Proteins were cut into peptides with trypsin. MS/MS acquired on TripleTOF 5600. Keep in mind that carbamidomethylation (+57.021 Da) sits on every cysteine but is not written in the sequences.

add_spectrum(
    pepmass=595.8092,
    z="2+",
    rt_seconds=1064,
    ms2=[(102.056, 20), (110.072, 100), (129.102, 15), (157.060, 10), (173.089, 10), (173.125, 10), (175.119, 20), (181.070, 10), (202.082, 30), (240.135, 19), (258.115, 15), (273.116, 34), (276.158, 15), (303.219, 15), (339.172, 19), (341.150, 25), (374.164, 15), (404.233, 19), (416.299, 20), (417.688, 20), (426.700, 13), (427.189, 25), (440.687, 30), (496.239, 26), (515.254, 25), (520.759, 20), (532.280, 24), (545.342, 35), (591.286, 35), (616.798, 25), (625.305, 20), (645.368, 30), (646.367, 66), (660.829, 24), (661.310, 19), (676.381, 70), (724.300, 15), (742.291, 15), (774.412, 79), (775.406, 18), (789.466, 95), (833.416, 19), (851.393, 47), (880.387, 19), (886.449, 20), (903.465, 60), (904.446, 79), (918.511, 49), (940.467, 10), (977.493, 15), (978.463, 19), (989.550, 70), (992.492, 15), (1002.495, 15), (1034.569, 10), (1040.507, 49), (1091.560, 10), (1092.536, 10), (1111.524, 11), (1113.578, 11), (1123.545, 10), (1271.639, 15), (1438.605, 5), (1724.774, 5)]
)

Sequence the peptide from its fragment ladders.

The precursor, m/z 595.8092 with charge state 2+, has neutral mass 1189.604 Da.

The y ladder begins at 19.018 (water plus a proton) and is read from the C-terminus:
y1 175.119: +156.101 = R
y2 303.219: +128.100 = K
y3 416.299: +113.080 = L/I
y4 545.342: +129.043 = E
y5 676.381: +131.039 = M
y6 789.466: +113.085 = L/I
y7 918.511: +129.045 = E
y8 989.550: +71.039 = A
Taking the last y ion from MH+ leaves 201.06 = a gap that could be N + S

b ions in order from the N-terminus, measured from a proton (1.007):
b2 202.082: +201.075 = a gap that could be N + S
b3 273.116: +71.034 = A
b5 515.254: +242.138 = a gap that could be E + L/I, or K + N

Putting the steps together: [201.075 Da]AELMELKR. This is not a full sequence. Each L may be isoleucine.

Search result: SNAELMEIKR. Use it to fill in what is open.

201.075 Da is SN, whose residues add up to 201.075.
Peptide mass: 1189.613 Da (calculated).

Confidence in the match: 0.90
Explained peaks: 175.119 y1 | 303.219 y2 | 416.299 y3 | 545.342 y4 | 676.381 y5 | 789.466 y6 | 918.511 y7 | 989.550 y8 | 202.082 b2 | 273.116 b3 | 515.254 b5 | 102.056 imm E